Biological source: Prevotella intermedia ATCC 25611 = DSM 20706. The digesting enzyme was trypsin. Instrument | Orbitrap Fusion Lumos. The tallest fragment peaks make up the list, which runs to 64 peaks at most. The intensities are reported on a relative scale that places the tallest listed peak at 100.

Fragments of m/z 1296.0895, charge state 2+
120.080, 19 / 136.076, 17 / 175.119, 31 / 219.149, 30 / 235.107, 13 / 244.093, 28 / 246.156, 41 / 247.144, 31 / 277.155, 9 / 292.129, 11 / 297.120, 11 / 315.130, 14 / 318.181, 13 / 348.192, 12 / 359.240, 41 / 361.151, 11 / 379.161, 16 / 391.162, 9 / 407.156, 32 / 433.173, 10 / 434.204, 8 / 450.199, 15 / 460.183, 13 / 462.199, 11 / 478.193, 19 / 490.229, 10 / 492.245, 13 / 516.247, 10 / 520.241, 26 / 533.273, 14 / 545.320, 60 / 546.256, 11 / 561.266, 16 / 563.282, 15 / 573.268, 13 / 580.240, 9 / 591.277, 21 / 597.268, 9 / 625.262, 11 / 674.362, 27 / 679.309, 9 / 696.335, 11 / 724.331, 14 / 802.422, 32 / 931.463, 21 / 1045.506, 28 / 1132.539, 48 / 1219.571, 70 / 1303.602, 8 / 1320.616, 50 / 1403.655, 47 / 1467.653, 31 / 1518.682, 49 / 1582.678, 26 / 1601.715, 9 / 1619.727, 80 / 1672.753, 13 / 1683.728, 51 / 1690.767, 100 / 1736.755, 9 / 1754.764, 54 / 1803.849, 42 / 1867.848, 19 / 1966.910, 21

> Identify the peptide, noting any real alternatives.
VFAN(deam)GAYLATDM(ox)TSSNEQEWLAR, confident, 98%

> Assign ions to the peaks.
mz,ion
175.119,y1+
246.156,y2+
359.240,y3+
545.320,y4+
674.362,y5+
802.422,y6+
931.463,y7+
1045.506,y8+
1132.539,y9+
1219.571,y10+
1320.616,y11+
1467.653,y12+
1582.678,y13+
1683.728,y14+
1754.764,y15+
1867.848,y16+
247.144,b2+
318.181,b3+
490.229,b5+
561.266,b6+
724.331,b7+
1303.602,y11-NH3+
1403.655,y12-CH4SO+
1518.682,y13-CH4SO+
1619.727,y14-CH4SO+
1690.767,y15-CH4SO+
1736.755,y15-H2O+
1803.849,y16-CH4SO+
1966.910,y17-CH4SO+
219.149,a2+
533.273,a6+
696.335,a7+
235.107,internal AY
244.093,internal NE
277.155,internal YL
292.129,internal GAY
315.130,internal AN(deam)GA
348.192,internal AYL
391.162,internal FAN(deam)G
407.156,internal N(deam)GAY
120.080,immonium F
136.076,immonium Y

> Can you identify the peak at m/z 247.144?
That peak, m/z 247.144, is b2+: the first 2 residues (VF), charge 1+.

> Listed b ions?
b2, b3, b5, b6 and b7.

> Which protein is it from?
Xanthan lyase (CTM46_07300, A0A2D3LL69), residues 741 to 763; it is shared, with other genes numbering 13.